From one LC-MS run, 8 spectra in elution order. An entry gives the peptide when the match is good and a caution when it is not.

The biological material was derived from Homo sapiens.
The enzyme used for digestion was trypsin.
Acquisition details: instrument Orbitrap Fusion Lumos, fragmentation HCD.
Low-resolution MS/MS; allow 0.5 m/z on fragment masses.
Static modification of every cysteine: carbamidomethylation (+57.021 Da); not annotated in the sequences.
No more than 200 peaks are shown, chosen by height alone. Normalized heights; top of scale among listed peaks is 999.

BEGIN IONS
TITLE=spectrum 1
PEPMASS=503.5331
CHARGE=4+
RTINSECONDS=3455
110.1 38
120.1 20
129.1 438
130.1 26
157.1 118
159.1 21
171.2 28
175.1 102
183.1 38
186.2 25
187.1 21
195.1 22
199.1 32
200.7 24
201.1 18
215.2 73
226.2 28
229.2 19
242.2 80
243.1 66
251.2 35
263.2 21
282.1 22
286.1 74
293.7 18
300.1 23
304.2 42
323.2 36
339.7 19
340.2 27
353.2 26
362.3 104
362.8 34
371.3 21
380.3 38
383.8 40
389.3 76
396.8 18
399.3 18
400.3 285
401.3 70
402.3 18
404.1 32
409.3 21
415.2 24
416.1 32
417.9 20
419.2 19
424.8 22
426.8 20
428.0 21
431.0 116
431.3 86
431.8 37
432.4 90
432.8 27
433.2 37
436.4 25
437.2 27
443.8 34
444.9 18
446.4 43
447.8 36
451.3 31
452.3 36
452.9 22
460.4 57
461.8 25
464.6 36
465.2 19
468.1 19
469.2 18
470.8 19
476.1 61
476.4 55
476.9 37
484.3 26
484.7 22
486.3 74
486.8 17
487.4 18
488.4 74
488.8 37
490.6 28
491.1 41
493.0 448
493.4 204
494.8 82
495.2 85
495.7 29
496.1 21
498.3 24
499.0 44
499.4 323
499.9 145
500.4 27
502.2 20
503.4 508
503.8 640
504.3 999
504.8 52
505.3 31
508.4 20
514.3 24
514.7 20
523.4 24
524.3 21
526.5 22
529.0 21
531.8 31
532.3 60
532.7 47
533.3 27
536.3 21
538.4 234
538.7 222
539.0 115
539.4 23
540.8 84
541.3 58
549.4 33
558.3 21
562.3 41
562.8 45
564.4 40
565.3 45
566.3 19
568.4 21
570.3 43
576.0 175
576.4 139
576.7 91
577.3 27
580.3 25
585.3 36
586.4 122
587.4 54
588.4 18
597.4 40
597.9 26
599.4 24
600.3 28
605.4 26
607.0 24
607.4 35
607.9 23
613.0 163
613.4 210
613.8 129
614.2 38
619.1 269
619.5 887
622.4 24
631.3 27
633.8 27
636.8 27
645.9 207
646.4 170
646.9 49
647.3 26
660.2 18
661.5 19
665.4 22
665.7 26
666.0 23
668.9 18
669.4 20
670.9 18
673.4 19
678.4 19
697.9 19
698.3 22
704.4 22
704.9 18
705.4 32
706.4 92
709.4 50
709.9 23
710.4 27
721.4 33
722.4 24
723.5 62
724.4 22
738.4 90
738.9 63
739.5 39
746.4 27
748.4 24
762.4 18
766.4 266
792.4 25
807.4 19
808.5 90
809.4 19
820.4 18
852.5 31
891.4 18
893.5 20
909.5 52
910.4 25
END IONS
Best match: (+43.01)-IELHGKPIEVEHSVPKR [70%]
Measured neutral mass: 2010.103 Da
Peak labels: imm H at 110.1, a1 at 129.1, b1 at 157.1, y1 at 175.1, b2 at 286.1, y6^2 at 362.3, b3 at 399.3, y3 at 400.3, y3 isotope at 401.3, y11^3 at 431.3, y13^3 at 493.0, y4 at 499.4, b14^3 or y14^3 at 538.4, y9^2 at 540.8, y15^3 or b5-NH3 at 576.4, y5 at 586.4, y5 isotope at 587.4, y16^3 at 619.5, y11^2 at 645.9, y6-NH3 at 706.4, b6 at 721.4, y6 at 723.5, y6 isotope at 724.4, y13^2 at 738.4, y7 at 852.5

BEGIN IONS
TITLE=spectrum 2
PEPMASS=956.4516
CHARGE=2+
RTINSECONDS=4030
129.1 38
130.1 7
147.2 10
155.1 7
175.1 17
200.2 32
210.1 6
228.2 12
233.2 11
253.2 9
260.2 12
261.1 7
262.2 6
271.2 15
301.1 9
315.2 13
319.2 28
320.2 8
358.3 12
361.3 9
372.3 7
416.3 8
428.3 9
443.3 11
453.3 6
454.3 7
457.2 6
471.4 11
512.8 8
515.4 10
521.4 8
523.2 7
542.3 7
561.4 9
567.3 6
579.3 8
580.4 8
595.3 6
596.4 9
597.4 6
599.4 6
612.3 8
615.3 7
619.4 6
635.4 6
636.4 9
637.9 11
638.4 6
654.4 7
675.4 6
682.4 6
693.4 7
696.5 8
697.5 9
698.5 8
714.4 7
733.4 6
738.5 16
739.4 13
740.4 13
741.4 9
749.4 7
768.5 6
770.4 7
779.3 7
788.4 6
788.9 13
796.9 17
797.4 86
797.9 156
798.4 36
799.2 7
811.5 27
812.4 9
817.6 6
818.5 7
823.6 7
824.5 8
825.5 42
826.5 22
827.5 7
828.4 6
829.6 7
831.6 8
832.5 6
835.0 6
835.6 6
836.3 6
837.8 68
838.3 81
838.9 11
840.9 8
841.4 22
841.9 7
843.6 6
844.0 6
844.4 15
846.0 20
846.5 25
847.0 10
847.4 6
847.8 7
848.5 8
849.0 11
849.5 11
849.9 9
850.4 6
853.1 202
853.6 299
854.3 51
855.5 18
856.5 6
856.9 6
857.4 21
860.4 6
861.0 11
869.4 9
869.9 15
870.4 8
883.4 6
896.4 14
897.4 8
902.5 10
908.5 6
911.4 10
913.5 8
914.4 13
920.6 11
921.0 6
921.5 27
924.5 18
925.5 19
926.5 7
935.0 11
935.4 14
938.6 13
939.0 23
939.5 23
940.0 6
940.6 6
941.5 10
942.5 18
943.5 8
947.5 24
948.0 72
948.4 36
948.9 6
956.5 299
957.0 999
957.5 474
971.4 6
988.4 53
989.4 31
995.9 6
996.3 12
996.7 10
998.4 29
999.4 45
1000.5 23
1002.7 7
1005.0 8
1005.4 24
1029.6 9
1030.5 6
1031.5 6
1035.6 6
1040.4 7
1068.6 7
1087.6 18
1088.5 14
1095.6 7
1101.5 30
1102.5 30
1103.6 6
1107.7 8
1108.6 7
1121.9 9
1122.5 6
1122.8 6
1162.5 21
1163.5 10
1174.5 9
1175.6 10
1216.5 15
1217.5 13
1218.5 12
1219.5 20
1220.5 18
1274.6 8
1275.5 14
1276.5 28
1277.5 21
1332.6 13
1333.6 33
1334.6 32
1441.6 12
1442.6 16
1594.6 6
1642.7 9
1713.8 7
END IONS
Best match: AKASLN(-17.03)GADIYSGCCTLK [40%]
Measured neutral mass: 1910.889 Da
Peak labels: y1-H2O at 129.1, y1 at 147.2, b2 at 200.2, b3-H2O at 253.2, y2 at 260.2, b3 at 271.2, b4 at 358.3, y3 at 361.3, a5 at 443.3, b5-NH3 at 454.3, b5 at 471.4, y4 at 521.4, b8 at 696.5, y6 at 738.5, b9 at 811.5, b9 isotope at 812.4, y7 at 825.5, y7 isotope at 826.5, b10 at 924.5, prec-H2O^2 at 947.5, prec-NH3^2 at 948.4, y8 at 988.4, y8 isotope at 989.4, b11 at 1087.6, b11 isotope at 1088.5, y9 at 1101.5, b12 at 1174.5, y10 at 1216.5, y10 isotope at 1217.5, y13 at 1441.6

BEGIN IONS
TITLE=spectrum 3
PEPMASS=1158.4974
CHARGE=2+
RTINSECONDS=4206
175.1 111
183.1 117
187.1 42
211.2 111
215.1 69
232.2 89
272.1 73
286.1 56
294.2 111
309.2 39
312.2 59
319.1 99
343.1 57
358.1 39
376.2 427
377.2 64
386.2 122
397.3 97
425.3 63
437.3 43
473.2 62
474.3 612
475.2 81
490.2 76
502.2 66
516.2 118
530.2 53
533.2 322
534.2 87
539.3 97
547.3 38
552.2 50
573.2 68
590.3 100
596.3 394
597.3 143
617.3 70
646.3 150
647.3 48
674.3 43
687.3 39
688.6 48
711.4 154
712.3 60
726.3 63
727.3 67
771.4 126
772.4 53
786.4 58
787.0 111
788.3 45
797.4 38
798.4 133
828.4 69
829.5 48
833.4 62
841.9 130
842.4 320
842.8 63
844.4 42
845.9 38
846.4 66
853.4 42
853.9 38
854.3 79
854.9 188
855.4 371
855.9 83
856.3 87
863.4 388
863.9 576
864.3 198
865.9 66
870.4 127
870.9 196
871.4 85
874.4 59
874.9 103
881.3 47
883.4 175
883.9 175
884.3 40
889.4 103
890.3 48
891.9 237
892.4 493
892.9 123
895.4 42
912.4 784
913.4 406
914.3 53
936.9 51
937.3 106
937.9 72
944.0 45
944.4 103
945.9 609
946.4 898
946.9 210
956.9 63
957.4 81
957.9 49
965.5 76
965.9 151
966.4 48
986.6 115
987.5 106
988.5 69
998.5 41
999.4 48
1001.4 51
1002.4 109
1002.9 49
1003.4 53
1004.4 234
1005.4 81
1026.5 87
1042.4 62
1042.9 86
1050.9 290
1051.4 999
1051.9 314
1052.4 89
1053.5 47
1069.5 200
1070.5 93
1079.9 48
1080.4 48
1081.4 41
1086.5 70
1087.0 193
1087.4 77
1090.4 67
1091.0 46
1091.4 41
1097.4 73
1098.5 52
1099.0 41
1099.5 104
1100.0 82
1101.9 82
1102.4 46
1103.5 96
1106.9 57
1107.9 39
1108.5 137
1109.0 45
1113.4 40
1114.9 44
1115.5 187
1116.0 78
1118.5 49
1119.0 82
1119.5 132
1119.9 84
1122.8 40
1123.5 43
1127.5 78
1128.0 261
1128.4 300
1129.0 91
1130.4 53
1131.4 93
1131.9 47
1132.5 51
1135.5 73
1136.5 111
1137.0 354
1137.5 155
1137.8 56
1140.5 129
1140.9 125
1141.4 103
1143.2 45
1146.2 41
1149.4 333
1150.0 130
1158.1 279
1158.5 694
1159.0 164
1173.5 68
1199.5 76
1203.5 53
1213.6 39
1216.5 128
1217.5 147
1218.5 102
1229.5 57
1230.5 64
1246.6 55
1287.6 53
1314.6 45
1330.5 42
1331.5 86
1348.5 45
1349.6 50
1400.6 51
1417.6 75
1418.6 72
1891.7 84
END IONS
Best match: LTPLPEDN(+0.98)SMNVDQDGDPSDR [90%]
Intensity explained: 23%; Protein: DNA-dependent protein kinase catalytic subunit (PRKDC, P78527); Protein's organism: Homo sapiens; Measured neutral mass: 2314.980 Da
Peak labels: y1 at 175.1, a2 at 187.1, b2 at 215.1, y2-H2O at 272.1, b3-H2O at 294.2, b3 at 312.2, a4 at 397.3, b4 at 425.3, y4 at 474.3, y4 isotope at 475.2, y6 at 646.3, y6 isotope at 647.3, a8 at 853.4, b8-H2O at 863.4, b8 at 881.3, y8 at 889.4, y8 isotope at 890.3, y17^2 at 946.4, y9 at 1004.4, y9 isotope at 1005.4, y19^2 at 1051.4, y10-NH3 at 1086.5, b10 at 1099.5, y20^2 at 1101.9, y10 at 1103.5, prec-H2O^2 at 1149.4, y11-H2O at 1199.5, b11 at 1213.6, y11 at 1217.5, y11 isotope at 1218.5, y12-H2O at 1330.5, y12-NH3 at 1331.5, y12 at 1348.5, y13-H2O at 1417.6, y17 at 1891.7

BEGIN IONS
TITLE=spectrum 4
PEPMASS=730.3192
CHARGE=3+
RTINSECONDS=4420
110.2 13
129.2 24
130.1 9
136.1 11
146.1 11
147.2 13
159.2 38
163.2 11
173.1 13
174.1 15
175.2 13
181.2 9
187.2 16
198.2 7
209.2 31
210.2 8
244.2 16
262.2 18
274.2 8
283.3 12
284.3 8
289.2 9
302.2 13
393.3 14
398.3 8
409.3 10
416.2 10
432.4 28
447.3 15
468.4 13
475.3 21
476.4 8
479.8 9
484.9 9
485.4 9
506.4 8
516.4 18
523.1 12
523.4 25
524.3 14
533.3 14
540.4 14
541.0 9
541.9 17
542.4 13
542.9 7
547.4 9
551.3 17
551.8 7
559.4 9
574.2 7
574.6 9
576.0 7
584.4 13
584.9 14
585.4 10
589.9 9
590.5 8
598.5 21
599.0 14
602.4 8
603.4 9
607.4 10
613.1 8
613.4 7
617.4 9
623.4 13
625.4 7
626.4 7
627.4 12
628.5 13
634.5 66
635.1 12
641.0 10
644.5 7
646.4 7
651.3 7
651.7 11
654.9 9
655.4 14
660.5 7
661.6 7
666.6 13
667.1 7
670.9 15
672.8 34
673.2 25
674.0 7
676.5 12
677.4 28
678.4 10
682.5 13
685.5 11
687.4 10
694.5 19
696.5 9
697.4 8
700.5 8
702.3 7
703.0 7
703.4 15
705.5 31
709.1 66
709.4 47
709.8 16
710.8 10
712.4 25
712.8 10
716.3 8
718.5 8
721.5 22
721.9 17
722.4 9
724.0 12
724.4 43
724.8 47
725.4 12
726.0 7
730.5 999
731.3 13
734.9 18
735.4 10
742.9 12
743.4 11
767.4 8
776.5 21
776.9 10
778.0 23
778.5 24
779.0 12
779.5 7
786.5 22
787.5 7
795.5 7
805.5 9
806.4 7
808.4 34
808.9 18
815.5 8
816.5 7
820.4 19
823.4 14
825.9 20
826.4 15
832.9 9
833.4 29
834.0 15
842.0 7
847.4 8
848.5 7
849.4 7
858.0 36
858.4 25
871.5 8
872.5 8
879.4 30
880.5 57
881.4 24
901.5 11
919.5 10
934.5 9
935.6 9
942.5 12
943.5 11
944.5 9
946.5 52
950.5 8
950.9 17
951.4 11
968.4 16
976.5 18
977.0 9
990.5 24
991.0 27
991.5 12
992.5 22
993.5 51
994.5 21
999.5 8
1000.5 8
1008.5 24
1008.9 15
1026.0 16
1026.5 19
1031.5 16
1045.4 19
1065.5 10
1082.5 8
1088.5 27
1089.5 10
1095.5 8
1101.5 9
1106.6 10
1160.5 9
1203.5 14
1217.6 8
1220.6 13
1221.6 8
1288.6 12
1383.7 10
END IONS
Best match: (+43.01)-M(+15.99)DWVMKHNGPNDASDGTVR [40%]; or (+43.01)-MDWVM(+15.99)KHNGPNDASDGTVR [25%]; or (+43.01)-MDW(+15.99)VMKHNGPNDASDGTVR [15%]
Measured neutral mass: 2187.936 Da
Peak labels (first sequence): imm H at 110.2, imm W at 159.2, a1 at 163.2, y2 at 274.2, y4 at 432.4, y10^2 at 516.4, y5 at 547.4, b10^2 at 628.5, y6 at 634.5, b18^3 at 672.8, b11^2 at 685.5, y7 at 705.5, prec-H2O^3 at 724.8, b12^2 at 742.9, b13^2 at 778.5, y8 at 820.4, b15^2 at 879.4, y9 at 934.5, y17^2 at 942.5, y10 at 1031.5, y11 at 1088.5, y11 isotope at 1089.5, b8 at 1101.5

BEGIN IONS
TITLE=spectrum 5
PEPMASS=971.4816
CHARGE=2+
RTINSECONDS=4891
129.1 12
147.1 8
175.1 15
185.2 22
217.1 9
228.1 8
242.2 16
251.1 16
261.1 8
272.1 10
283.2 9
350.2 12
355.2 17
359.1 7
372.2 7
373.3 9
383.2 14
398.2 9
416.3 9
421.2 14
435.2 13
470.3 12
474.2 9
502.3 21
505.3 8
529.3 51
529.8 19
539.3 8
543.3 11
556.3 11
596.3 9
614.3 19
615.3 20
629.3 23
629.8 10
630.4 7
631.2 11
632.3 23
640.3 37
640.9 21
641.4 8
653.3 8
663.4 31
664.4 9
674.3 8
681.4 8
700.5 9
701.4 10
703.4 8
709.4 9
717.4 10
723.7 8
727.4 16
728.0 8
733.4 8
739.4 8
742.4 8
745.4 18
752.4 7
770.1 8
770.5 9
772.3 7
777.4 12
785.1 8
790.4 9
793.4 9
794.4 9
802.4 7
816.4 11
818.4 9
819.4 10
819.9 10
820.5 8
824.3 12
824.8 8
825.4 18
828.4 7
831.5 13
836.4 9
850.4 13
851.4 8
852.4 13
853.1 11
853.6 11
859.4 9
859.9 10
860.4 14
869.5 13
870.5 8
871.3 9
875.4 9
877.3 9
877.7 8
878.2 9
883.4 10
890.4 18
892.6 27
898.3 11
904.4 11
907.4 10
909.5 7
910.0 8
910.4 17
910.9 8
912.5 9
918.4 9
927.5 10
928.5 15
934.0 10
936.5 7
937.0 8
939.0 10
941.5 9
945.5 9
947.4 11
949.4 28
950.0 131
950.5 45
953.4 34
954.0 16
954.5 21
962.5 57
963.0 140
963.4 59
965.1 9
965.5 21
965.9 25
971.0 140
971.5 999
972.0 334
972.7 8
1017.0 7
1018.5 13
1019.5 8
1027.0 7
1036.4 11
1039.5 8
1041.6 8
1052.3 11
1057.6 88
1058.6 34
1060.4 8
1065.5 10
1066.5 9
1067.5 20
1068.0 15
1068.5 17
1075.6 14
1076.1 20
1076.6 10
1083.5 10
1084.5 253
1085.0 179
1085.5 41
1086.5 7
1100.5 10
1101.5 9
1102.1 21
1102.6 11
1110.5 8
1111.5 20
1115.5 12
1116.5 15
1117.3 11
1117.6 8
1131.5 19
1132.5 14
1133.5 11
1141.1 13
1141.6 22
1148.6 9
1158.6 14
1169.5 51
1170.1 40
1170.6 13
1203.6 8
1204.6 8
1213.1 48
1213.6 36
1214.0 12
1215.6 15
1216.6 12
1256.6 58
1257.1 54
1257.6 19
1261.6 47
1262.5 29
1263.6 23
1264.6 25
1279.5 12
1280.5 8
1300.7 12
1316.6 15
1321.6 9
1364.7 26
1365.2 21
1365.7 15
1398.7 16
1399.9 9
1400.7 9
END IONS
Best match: unidentified
Measured neutral mass: 1940.949 Da

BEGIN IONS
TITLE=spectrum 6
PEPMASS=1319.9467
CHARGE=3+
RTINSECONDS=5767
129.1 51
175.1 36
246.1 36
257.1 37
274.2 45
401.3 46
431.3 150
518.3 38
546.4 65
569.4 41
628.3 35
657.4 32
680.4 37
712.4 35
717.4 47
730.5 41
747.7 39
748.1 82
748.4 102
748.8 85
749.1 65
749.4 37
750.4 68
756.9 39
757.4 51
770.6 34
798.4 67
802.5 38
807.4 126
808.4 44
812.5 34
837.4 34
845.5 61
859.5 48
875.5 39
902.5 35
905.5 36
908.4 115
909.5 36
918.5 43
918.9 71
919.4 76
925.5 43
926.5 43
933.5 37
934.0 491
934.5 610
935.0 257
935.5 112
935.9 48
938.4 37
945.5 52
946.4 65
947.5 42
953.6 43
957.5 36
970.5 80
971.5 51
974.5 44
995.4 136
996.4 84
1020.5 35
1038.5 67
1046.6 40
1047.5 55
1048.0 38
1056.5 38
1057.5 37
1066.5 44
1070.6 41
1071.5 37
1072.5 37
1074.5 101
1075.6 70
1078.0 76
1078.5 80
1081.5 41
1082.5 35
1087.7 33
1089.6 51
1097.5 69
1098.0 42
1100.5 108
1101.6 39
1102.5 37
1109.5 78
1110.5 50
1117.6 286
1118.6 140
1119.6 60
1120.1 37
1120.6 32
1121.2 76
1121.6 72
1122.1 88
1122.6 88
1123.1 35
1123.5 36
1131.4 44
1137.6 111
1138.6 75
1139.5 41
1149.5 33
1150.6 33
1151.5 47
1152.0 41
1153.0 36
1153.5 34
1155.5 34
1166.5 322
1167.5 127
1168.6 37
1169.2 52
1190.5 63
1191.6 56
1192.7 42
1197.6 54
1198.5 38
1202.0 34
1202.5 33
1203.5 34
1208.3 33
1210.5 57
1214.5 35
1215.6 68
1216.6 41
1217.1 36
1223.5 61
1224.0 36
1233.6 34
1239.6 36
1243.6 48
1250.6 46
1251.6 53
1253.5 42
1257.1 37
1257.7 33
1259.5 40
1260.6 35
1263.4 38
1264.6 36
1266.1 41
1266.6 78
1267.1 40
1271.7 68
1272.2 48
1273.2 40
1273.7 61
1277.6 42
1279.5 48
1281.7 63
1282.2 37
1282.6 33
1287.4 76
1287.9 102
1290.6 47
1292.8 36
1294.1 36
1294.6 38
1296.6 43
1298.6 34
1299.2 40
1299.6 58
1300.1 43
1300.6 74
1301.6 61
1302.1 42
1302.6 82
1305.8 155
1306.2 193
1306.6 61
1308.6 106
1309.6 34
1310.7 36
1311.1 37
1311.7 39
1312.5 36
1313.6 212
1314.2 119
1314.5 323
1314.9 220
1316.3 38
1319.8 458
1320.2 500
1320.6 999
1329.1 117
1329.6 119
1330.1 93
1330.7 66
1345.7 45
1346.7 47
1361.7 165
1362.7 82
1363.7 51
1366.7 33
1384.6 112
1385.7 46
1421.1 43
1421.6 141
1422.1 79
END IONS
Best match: (+43.01)-TKKPGAGDTAFPGTGGFSATFDYQQAFGNSTGGFDGQAR [30%]
Measured neutral mass: 3956.818 Da
Peak labels: y1 at 175.1, y2 at 246.1, b3 at 401.3, y4 at 431.3, y5 at 546.4, y7 at 750.4, b8 at 798.4, y8 at 807.4, y8 isotope at 808.4, y9 at 908.4, y9 isotope at 909.5, b10 at 970.5, b10 isotope at 971.5, y10 at 995.4, y10 isotope at 996.4, b22^2 at 1078.5, b11-NH3 at 1100.5, b11-NH3 isotope at 1101.6, y11 at 1109.5, y11 isotope at 1110.5, b11 at 1117.6, b11 isotope at 1118.6, y12 at 1166.5, y12 isotope at 1167.5, b12-NH3 at 1197.6, b12-NH3 isotope at 1198.5, b13 at 1271.7, b25^2 at 1287.9, y13 at 1313.6, y14-H2O at 1366.7, y14 at 1384.6, y14 isotope at 1385.7, y28^2 at 1421.1

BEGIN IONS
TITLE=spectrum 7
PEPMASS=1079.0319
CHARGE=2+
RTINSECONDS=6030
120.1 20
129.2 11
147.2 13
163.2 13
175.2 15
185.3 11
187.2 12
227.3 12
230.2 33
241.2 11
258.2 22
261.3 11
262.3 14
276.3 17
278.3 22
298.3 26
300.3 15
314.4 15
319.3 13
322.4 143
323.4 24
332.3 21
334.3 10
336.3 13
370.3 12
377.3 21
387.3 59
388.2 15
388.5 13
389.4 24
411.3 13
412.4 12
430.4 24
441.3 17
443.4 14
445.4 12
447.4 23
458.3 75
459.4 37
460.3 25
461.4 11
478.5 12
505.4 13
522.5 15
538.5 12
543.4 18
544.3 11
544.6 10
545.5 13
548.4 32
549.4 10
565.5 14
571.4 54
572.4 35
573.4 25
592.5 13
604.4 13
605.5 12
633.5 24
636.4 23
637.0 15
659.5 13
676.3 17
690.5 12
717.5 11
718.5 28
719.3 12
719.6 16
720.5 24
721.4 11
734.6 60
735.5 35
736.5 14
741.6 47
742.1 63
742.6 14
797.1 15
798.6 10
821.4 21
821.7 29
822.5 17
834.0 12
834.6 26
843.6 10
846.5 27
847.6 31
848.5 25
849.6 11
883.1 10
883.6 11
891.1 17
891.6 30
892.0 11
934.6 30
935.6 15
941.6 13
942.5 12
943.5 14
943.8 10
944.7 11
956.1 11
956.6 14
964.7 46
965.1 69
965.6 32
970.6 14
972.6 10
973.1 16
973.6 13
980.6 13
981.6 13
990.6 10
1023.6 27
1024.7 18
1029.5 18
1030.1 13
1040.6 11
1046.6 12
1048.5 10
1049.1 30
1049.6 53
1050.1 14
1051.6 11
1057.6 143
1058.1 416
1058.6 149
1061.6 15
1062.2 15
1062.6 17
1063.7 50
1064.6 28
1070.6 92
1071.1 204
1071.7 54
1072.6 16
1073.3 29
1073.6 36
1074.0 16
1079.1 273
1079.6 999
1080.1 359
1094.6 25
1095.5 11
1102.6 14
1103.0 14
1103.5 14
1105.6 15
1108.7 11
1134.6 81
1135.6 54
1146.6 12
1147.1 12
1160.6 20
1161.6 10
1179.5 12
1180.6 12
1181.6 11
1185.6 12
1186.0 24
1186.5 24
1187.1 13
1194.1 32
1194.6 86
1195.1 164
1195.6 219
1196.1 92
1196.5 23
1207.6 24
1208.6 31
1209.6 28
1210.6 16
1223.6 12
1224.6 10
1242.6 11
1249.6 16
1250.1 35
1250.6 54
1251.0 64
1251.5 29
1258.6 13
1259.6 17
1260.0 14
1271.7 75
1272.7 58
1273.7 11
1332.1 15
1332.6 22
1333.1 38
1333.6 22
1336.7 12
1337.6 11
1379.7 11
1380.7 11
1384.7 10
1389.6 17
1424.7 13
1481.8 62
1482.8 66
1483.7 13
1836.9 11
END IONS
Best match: (+43.01)-WFNGQPIHAELSPVTDFR [90%]
Intensity explained: 15%; Protein: Splicing factor U2AF 35 kDa subunit (U2AF1, Q01081); Protein's organism: Homo sapiens; Measured neutral mass: 2156.049 Da
Peak labels: imm F at 120.1, y1 at 175.2, b1 at 230.2, y2 at 322.4, b5 at 676.3, y6 at 734.6, y6 isotope at 735.5, y13^2 at 741.6, y7 at 821.4, y8 at 934.6, y8 isotope at 935.6, y17^2 at 964.7, b8 at 1023.6, b8 isotope at 1024.7, y9-NH3 at 1046.6, y9 at 1063.7, y9 isotope at 1064.6, b9 at 1094.6, b9 isotope at 1095.5, y10 at 1134.6, y10 isotope at 1135.6, b10 at 1223.6, b10 isotope at 1224.6, y11 at 1271.7, y11 isotope at 1272.7, b11 at 1336.7, b11 isotope at 1337.6, y12 at 1384.7, y13 at 1481.8, y13 isotope at 1482.8

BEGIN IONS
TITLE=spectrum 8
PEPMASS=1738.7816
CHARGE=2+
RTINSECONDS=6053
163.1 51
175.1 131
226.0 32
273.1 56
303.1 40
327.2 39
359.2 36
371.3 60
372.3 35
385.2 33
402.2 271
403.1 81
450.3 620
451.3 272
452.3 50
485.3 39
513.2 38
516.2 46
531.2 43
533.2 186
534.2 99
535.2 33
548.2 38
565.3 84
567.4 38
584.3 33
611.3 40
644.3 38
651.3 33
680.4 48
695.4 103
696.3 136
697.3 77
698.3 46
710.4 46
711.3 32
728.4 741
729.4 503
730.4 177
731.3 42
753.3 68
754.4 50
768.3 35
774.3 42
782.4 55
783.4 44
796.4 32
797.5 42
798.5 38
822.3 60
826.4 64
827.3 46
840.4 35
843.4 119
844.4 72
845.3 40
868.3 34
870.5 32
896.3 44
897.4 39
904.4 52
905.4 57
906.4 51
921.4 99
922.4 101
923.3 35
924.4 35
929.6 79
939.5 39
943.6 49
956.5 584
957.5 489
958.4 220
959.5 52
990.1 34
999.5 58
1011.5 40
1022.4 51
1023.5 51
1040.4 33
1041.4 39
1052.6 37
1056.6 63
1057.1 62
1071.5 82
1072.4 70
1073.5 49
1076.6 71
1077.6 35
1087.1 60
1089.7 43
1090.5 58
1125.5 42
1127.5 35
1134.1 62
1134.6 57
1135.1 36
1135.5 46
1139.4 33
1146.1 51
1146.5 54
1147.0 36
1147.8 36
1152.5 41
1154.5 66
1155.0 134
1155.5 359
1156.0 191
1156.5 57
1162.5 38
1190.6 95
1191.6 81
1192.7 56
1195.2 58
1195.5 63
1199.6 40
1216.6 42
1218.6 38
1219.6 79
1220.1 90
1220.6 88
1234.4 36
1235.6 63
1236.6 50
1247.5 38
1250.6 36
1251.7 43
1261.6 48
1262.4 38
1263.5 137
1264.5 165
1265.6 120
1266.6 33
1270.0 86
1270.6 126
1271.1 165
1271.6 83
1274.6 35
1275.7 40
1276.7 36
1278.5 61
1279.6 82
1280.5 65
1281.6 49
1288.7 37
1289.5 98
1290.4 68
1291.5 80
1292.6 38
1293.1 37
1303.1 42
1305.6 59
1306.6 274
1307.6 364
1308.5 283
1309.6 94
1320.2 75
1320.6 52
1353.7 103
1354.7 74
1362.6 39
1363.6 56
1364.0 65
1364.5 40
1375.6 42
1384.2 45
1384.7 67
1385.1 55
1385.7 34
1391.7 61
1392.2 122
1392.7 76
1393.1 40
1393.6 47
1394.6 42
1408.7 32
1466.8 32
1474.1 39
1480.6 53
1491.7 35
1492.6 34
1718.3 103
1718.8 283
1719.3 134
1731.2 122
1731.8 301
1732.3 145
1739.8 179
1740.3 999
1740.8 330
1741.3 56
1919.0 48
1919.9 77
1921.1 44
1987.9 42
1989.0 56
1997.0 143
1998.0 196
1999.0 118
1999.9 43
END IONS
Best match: (+43.01)-SAAEMYGSVTEHPSPSPLLSSSFDLDYDFQR [50%]
Measured neutral mass: 3475.549 Da
Peak labels: y1 at 175.1, b3 at 273.1, y2 at 303.1, b4 at 402.2, b4 isotope at 403.1, y3 at 450.3, b5 at 533.2, y4-NH3 at 548.2, y4 at 565.3, b6 at 696.3, b6 isotope at 697.3, y5-H2O at 710.4, y5 at 728.4, b7 at 753.3, b8-H2O at 822.3, y6-NH3 at 826.4, b8 at 840.4, y6 at 843.4, y6 isotope at 844.4, b9-H2O at 921.4, y7 at 956.5, b10-H2O at 1022.4, b10 at 1040.4, y8 at 1071.5, y8 isotope at 1072.4, y20^2 at 1155.0, y9 at 1218.6, y10 at 1305.6, b12 at 1306.6, y11 at 1392.7, b19 at 1998.0, b19 isotope at 1999.0